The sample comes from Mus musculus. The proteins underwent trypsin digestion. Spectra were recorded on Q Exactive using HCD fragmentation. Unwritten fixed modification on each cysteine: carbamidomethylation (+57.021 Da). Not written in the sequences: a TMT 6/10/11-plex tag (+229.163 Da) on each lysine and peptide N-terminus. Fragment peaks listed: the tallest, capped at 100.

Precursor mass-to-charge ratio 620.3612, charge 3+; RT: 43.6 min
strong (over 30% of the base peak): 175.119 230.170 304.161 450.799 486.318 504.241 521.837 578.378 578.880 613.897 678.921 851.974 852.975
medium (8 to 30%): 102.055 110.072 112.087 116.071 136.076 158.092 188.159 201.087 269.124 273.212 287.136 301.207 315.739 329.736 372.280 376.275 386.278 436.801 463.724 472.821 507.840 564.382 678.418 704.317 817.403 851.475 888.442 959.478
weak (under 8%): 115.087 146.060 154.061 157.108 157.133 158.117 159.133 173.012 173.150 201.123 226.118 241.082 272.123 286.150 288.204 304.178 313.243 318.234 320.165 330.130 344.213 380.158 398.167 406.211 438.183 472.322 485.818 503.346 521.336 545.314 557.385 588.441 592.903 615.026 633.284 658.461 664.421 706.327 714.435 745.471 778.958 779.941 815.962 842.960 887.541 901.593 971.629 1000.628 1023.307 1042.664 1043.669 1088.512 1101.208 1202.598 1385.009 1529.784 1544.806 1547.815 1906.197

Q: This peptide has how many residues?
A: Residues: 13.

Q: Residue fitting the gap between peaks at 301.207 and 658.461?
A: That is a gap of 357.254, so it matches lysine (K) with a TMT 6/10/11-plex tag (residue mass 357.258).

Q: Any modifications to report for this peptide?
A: None.

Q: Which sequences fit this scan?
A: AKLEAAIAEAEER, 0.99

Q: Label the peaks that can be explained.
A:
| m/z | ion |
|---|---|
| 175.12 | y1 +R |
| 304.16 | y2 +E |
| 504.24 | y4 +AE |
| 633.28 | y5 +E |
| 704.32 | y6 +A |
| 817.40 | y7 +I |
| 888.44 | y8 +A |
| 959.48 | y9 +A |
| 1088.51 | y10 +E |
| 779.94 | y12^2+ +KL |
| 301.21 | b1 +A |
| 658.46 | b2 +K |
| 329.74 | b2^2+ |
| 386.28 | b3^2+ +L |
| 450.80 | b4^2+ +E |
| 971.63 | b5 +A |
| 486.32 | b5^2+ |
| 1042.66 | b6 +A |
| 521.84 | b6^2+ |
| 578.38 | b7^2+ +I |
| 613.90 | b8^2+ +A |
| 678.42 | b9^2+ +E |
| 157.11 | y1-H2O |
| 158.09 | y1-NH3 |
| 286.15 | y2-H2O |
| 287.14 | y2-NH3 |
| 273.21 | a1 |
| 201.09 | internal-EA |
| 272.12 | internal-EAA |
| 330.13 | internal-EAE |
| 102.06 | E immonium |
| 112.09 | R-NH3 immonium |
| 230.17 | intact tag |
| 578.88 | b7^2+ isotope |
| 678.92 | b9^2+ isotope |
| 1043.67 | b6 isotope |

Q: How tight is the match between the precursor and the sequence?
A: The m/z calculates to 620.3595, so the error is +2.8 ppm.

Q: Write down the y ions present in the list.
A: y1, y2, y4, y5, y6, y7, y8, y9, y10 and y12.